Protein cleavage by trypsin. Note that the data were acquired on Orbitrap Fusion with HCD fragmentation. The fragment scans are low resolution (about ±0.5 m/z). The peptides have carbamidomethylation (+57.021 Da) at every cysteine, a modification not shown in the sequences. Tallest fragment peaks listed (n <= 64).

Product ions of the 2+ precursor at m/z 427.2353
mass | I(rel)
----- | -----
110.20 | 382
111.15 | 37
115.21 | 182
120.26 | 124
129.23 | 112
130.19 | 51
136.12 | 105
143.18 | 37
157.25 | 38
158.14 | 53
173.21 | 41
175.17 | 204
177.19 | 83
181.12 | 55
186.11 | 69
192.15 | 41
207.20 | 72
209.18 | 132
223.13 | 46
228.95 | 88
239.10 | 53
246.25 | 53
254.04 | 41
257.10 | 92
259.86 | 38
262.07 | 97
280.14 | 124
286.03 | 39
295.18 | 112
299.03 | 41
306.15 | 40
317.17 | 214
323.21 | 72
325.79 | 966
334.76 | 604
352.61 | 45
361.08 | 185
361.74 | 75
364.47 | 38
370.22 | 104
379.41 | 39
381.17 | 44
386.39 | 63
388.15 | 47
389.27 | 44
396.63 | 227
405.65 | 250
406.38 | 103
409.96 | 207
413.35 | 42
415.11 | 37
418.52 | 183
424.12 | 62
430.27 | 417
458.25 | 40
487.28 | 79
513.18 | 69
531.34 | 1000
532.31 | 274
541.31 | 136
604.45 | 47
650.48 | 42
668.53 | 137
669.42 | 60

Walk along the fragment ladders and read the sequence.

Precursor record: m/z 427.2353 | charge 2+ | neutral mass 852.456 Da.

y ladder from the C-terminus, baseline water + proton = 19.018:
y1 175.17: +156.15 = R
y2 246.25: +71.08 = A
y3 317.17: +70.92 = A
y4 430.27: +113.10 = L/I
y5 531.34: +101.07 = T
y6 668.53: +137.19 = H
Step from the final y ion to the whole peptide (MH+): 184.93 = maybe A + N, or G + K/Q; order not shown

b-ion series, N-terminus onward, starting at 1.007 (a proton):
b? 115.21: +114.20 = a gap consistent with N, or G + G
b? 186.11: +70.90 = A
b? 323.21: +137.10 = H

Combined: [gap 114.20]AHTLAAR. These steps give only the mass of each gap. Leu and Ile weigh the same, so both are written L.

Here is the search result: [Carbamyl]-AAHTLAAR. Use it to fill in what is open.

The gap of 114.20 is [Carbamyl]-A, calculated 114.043.
Whole peptide: calculated 852.457 Da, measured 852.456.

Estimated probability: 0.85
Identified fragments:
y1 175.17
y2 246.25
y3 317.17
y4 430.27
y5 531.34
y6 668.53
y6^2 334.76
y7^2 370.22
b1 115.21
b2 186.11
b3 323.21
y4-NH3 413.35
y6-H2O 650.48
y6-H2O^2 325.79
a3 295.18
parent-H2O^2 418.52
immonium H 110.20
y5 isotope 532.31
y6 isotope 669.42